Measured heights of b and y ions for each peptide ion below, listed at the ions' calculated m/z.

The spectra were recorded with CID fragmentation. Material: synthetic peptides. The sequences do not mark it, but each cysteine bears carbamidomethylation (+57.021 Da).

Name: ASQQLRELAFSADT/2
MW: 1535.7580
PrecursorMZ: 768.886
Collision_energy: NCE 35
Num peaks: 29
235.092 3 y2
287.135 1 b3
306.130 2 y3
393.162 22 y4
415.194 1 b4
463.756 1 b8(2+)
499.275 3 b9(2+)
505.251 1 y9(2+)
528.278 2 b5
540.230 25 y5
572.809 17 b10(2+)
611.267 16 y6
616.325 20 b11(2+)
651.844 12 b12(2+)
684.379 3 b6
689.852 2 y12(2+)
709.357 39 b13(2+)
724.351 5 y7
733.368 1 y13(2+)
813.421 6 b7
853.394 1 y8
926.505 42 b8
997.543 66 b9
1009.495 5 y9
1122.579 2 y10
1144.611 100 b10
1231.643 15 b11
1250.638 1 y11
1302.680 5 b12

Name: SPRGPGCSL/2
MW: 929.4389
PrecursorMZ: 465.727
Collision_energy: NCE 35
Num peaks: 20
132.102 1 y1
185.092 1 b2
219.134 20 y2
248.137 1 b5(2+)
276.648 1 b6(2+)
341.193 9 b3
373.684 3 y7(2+)
379.165 4 y3
398.215 7 b4
400.179 100 b8(2+)
422.211 12 y8(2+)
436.186 1 y4
495.267 1 b5
533.239 5 y5
552.289 9 b6
590.260 9 y6
712.320 31 b7
746.361 5 y7
799.352 9 b8
843.414 1 y8

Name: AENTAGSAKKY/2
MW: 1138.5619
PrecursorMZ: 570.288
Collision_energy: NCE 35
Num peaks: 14
182.081 17 y1
310.176 48 y2
416.178 12 b4
438.271 8 y3
470.248 43 y9(2+)
479.751 100 b10(2+)
509.308 5 y4
534.770 28 y10(2+)
544.236 25 b6
653.362 36 y6
724.399 64 y7
825.446 36 y8
830.400 39 b9
958.495 19 b10

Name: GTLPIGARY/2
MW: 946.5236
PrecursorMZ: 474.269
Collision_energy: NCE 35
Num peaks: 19
159.076 1 b2
182.081 3 y1
233.624 1 y4(2+)
272.160 6 b3
290.166 1 y5(2+)
338.692 100 y6(2+)
369.213 2 b4
383.732 5 b8(2+)
395.235 41 y7(2+)
409.219 3 y3
445.758 1 y8(2+)
466.241 12 y4
482.297 4 b5
539.319 2 b6
579.325 4 y5
610.356 2 b7
676.378 97 y6
766.457 6 b8
789.462 3 y7

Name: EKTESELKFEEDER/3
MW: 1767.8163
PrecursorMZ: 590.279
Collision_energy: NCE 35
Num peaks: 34
175.119 5 y1
258.145 2 b2
274.619 1 y4(2+)
288.137 1 b5(2+)
304.162 84 y2
339.140 1 y5(2+)
359.193 1 b3
412.675 10 y6(2+)
419.188 5 y3
473.248 1 b8(2+)
476.722 11 y7(2+)
488.235 2 b4
533.264 36 y8(2+)
546.782 1 b9(2+)
548.231 14 y4
575.267 1 b5
597.786 3 y9(2+)
611.304 1 b10(2+)
641.302 30 y10(2+)
677.274 11 y5
704.310 4 b6
705.823 11 y11(2+)
733.338 62 b12(2+)
756.347 100 y12(2+)
797.860 4 b13(2+)
817.394 2 b7
820.394 1 y13(2+)
824.342 23 y6
945.489 2 b8
952.437 1 y7
1065.521 1 y8
1092.557 1 b9
1221.600 1 b10
1281.596 1 y10

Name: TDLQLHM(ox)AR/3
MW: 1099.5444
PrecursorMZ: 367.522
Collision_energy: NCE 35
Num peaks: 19
175.119 1 y1
197.099 1 y3(2+)
217.082 17 b2
246.156 1 y2
265.629 2 y4(2+)
322.171 9 y5(2+)
330.166 2 b3
354.687 1 b6(2+)
386.200 5 y6(2+)
393.191 2 y3
428.205 1 b7(2+)
442.742 100 y7(2+)
458.225 1 b4
463.724 1 b8(2+)
500.256 49 y8(2+)
530.250 2 y4
571.309 1 b5
643.334 3 y5
771.393 1 y6

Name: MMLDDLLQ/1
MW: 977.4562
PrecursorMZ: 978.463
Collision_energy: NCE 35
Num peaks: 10
373.245 1 y3
376.172 2 b3
488.271 2 y4
491.199 11 b4
603.298 2 y5
606.226 14 b5
716.383 7 y6
719.310 55 b6
832.394 100 b7
847.423 2 y7

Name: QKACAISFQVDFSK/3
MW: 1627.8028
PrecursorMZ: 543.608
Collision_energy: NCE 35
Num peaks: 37
191.110 2 y3(2+)
234.145 21 y2
244.618 7 b4(2+)
257.161 5 b2
280.136 6 b5(2+)
298.158 6 y5(2+)
328.198 12 b3
336.679 47 b6(2+)
362.187 24 y6(2+)
380.195 17 b7(2+)
381.213 21 y3
435.721 67 y7(2+)
453.729 36 b8(2+)
479.237 71 y8(2+)
488.229 26 b4
496.240 55 y4
517.758 70 b9(2+)
535.779 100 y9(2+)
559.266 20 b5
567.292 28 b10(2+)
571.298 10 y10(2+)
595.309 86 y5
624.806 13 b11(2+)
651.313 12 y11(2+)
672.350 36 b6
686.832 11 y12(2+)
698.340 32 b12(2+)
723.367 78 y6
741.856 23 b13(2+)
750.879 60 y13(2+)
759.382 51 b7
870.436 36 y7
906.450 10 b8
957.468 82 y8
1070.552 2 y9
1133.577 1 b10
1141.589 1 y10